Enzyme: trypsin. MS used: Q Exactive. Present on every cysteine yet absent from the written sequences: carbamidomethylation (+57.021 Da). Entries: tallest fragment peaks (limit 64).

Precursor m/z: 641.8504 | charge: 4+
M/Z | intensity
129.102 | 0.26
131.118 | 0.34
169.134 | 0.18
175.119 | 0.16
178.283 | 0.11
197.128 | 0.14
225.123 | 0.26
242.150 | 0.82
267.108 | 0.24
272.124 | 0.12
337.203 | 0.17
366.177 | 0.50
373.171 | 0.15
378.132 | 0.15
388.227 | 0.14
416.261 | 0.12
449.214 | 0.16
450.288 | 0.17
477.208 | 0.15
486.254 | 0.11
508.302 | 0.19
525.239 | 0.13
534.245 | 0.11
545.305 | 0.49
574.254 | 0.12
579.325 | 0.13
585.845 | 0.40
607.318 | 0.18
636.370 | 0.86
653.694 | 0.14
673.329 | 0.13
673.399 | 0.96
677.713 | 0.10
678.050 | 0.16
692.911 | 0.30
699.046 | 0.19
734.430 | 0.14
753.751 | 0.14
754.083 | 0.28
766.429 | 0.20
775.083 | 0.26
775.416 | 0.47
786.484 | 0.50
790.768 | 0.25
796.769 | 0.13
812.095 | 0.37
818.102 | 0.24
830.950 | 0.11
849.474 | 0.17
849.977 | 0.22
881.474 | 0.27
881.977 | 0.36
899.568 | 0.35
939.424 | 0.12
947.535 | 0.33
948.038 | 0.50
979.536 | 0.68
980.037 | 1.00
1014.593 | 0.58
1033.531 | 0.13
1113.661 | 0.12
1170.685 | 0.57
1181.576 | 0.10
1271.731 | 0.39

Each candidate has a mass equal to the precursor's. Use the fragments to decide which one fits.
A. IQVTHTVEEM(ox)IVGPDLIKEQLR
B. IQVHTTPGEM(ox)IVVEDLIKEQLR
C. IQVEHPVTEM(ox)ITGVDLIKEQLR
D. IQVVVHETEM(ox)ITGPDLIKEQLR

Candidate C: IQVEHPVTEM(ox)ITGVDLIKEQLR. Matched b and y ions: 12 for A, 12 for B, 24 for C and 11 for D.

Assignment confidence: 99%
Assigned peaks: 980.037 (y17(2+)+i) | 673.399 (y5) | 636.370 (y11(2+)) | 242.150 (b2) | 979.536 (y17(2+)) | 1014.593 (y8) | 1170.685 (y10) | 366.177 (int(VEH)) | 786.484 (y6) | 948.038 (y17-CH4SO(2+)+i) | 545.305 (y4) | 775.416 (y20(3+)+i) | 585.845 (y10(2+)) | 1271.731 (y11) | 881.977 (y15(2+)+i) | 899.568 (y7) | 947.535 (y17-CH4SO(2+)) | 692.911 (y12(2+)) | 881.474 (y15(2+)) | 225.123 (b2-NH3) | 775.083 (y20(3+)) | 267.108 (int(EH)) | 849.977 (y15-CH4SO(2+)+i) | 766.429 (y13(2+)) | 699.046 (y18(3+)) | 607.318 (b5) | 169.134 (int(PV-CO)) | 849.474 (y15-CH4SO(2+)) | 450.288 (y7(2+)) | 337.203 (y5(2+)) | 175.119 (y1) | 373.171 (int(TGVD)) | 378.132 (int(TEM(ox))) | 734.430 (y13-CH4SO(2+)) | 197.128 (int(PV)) | 579.325 (a5) | 1033.531 (b9) | 272.124 (int(GVD)) | 416.261 (y3) | 1113.661 (y9) | 574.254 (int(PVTEM(ox))) | 830.950 (y14(2+))